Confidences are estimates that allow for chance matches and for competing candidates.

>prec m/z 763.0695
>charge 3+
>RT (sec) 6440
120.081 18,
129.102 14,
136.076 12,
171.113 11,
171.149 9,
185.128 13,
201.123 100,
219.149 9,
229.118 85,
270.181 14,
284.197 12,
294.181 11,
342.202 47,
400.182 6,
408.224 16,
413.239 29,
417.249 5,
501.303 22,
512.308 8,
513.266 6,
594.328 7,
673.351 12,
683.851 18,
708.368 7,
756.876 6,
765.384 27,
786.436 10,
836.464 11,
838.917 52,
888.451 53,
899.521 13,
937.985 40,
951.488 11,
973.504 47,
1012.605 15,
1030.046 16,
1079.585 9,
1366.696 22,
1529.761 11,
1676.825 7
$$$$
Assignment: DLLAVVFYGTEKDKNSVNFK
Match probability: 99%
Modified residues: none
Calculated mass: 2286.1896 Da
Mass error: -1.3 ppm
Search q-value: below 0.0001
Taxon: Homo sapiens
Measured neutral mass: 2286.187 Da
Residues whose order the peaks leave open: D1-L2, G9-T10, E11-K12, S16-V17, F19-K20
Fragment annotation: 120.081 imm(F), 129.102 y1-H2O, 136.076 imm(Y), 171.113 internal-AV, 185.128 internal-LA, 201.123 a2, 229.118 b2, 270.181 internal-AVV, 284.197 internal-LAV, 294.181 y2, 342.202 b3, 408.224 y3, 413.239 b4, 417.249 internal-AVVF, 512.308 b5, 594.328 y5, 683.851 y12^2, 708.368 y6, 756.876 y13-NH3^2, 765.384 y13^2, 836.464 y7, 838.917 y14^2, 888.451 y15^2, 937.985 y16^2, 951.488 y8, 973.504 y17^2, 1030.046 y18^2, 1079.585 b10, 1366.696 y12, 1529.761 y13, 1676.825 y14

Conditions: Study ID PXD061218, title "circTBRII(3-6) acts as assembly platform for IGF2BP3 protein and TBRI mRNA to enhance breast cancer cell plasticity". Organism: Homo sapiens. The digesting enzyme was trypsin. Fragment spectra were generated by HCD and measured on Orbitrap Exploris 480.